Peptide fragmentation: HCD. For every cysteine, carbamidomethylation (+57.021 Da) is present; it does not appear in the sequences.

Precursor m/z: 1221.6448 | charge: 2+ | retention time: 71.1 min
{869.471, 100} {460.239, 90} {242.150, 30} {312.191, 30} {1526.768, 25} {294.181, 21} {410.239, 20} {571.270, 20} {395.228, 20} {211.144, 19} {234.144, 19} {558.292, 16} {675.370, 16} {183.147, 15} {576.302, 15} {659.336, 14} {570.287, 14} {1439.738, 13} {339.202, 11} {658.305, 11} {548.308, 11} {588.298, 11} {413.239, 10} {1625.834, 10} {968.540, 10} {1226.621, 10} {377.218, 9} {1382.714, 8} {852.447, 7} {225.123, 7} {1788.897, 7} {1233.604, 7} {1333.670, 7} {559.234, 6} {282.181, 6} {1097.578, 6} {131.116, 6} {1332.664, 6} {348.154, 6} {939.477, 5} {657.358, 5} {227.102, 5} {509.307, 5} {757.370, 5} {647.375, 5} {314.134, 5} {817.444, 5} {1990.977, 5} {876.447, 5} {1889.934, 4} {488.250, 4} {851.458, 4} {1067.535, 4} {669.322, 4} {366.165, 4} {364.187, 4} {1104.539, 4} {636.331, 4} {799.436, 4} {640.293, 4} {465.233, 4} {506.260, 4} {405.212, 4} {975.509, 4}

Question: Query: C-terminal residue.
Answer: It is lysine (K).

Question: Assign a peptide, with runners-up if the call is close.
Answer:
1. IQPLTTYVSGGVEEVPLAQPESK, probability 99%

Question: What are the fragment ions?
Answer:
- 183.147: PL-CO internal
- 211.144: PL internal
- 225.123: b2-NH3
- 227.102: PE internal
- 234.144: y2
- 242.150: b2
- 282.181: PLA internal
- 294.181: PLT-H2O internal
- 312.191: PLT internal
- 314.134: PES internal
- 339.202: b3
- 348.154: TTY-H2O internal
- 364.187: TYV internal
- 366.165: TTY internal
- 410.239: PLAQ internal
- 413.239: PLTT internal
- 460.239: y4
- 465.233: TTYV internal
- 570.287: y5-H2O
- 571.270: y5-NH3
- 576.302: PLTTY internal
- 588.298: y5
- 636.331: PLAQPE internal
- 659.336: y6
- 675.370: PLTTYV internal
- 799.436: b7-H2O
- 817.444: b7
- 851.458: y8-H2O
- 852.447: y8-NH3
- 869.471: y8
- 968.540: y9
- 1097.578: y10
- 1226.621: y11
- 1382.714: y13
- 1439.738: y14
- 1526.768: y15
- 1625.834: y16
- 1788.897: y17
- 1889.934: y18
- 1990.977: y19

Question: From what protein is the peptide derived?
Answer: Collagen alpha-3(VI) chain (COL6A3, P12111), residues 813 to 835.